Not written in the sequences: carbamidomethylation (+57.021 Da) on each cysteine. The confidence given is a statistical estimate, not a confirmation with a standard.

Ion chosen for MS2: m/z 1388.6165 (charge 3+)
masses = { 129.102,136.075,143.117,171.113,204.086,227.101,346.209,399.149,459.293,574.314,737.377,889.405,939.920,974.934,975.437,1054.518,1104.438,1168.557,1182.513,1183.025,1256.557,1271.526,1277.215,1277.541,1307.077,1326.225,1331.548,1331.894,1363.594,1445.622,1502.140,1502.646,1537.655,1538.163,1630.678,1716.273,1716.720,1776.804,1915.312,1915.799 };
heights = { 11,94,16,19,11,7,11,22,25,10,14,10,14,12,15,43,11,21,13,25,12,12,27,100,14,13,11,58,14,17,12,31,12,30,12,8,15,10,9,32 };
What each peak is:
346.209	y3
459.293	y4
574.314	y5
737.377	y6
1054.518	y9
1168.557	y10
1776.804	y15
974.934	y17^2
1182.513	y22^2
1363.594	y25^2
1502.140	y27^2
1537.655	y28^2
1716.273	y31^2
1915.312	y35^2
1277.215	y35^3
171.113	b2
129.102	y1-H2O
1256.557	b12-H2O
143.117	a2
227.101	int(PE)
399.149	int(PEGD)
136.075	immonium Y
975.437	y17^2+i
1183.025	y22^2+i
1277.541	y35^3+i
1502.646	y27^2+i
1538.163	y28^2+i
1915.799	y35^2+i
Assignment: AVYPEGDGNWANYNTFGSAEAATSDDYKNPGYYDIQAK with an M+1 precursor
Assignment confidence: outside chance
Alternative assignments: AVYPEGDGNWANYNTFGSAEAATSDDYKN[+0.9840]PGYYDIQAK, outside chance; AVYPEGDGNWANYN[+0.9840]TFGSAEAATSDDYKNPGYYDIQAK, outside chance; AVYPEGDGNWAN[+0.9840]YNTFGSAEAATSDDYKNPGYYDIQAK, outside chance
Protein match: Intelectin-1 (ITLN1, Q8WWA0)
Residues: 108-145
Organism: Homo sapiens

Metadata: The sample originates from Homo sapiens. Sample details: fraction: 04. The peptides result from digestion with trypsin. These are HCD spectra.